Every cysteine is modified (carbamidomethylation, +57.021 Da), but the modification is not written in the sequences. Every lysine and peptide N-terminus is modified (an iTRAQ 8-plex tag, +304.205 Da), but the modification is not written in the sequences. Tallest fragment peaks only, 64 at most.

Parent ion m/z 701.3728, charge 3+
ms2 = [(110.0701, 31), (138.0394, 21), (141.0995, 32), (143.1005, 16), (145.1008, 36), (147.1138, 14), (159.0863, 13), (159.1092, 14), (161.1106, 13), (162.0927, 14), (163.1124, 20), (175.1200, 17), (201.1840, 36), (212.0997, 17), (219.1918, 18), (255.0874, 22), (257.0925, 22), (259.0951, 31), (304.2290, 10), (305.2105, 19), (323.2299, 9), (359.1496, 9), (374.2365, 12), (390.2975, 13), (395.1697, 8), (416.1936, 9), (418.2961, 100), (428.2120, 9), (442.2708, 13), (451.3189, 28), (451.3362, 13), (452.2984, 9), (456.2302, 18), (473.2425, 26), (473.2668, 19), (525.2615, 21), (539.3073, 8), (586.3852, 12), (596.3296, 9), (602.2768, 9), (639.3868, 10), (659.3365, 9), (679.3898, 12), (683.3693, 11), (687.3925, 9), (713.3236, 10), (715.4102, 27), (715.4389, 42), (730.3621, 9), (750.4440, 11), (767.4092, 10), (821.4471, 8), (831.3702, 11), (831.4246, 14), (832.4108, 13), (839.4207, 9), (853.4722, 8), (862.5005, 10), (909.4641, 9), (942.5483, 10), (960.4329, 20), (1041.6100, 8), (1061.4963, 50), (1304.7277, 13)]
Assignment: LPAELNVTETQEPNSR
Estimated confidence: almost certain, 99%
Modifications: only the fixed ones
Elemental formula: C82[13C]7H148N25[15N]O32
Intensity explained: 34%
Backbone bonds with an ion: 10 of 15
Neutral mass: 2101.097 Da
Residues whose order the peaks leave open: P2-A3, L5-N6, Q11-E12, P13-S15
Interpreted peaks:
y1	175.1200
intact tag	305.2105
a1	390.2975
y7++	416.1936
b1	418.2961
int. AELN	428.2120
y4	473.2425
int. PAELN	525.2615
b3	586.3852
y6-NH3	713.3236
b4	715.4389
y6	730.3621
b6	942.5483
y8	960.4329
b7	1041.6100
y9	1061.4963

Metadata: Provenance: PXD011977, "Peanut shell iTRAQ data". The sample is from Arachis hypogaea. Experimental condition: run type: fraction series; material: shell; extract: high-pH reversed-phase peptide fraction; itraq channels: mixed treatment conditions. Protease: trypsin. Acquisition was done on TripleTOF 5600.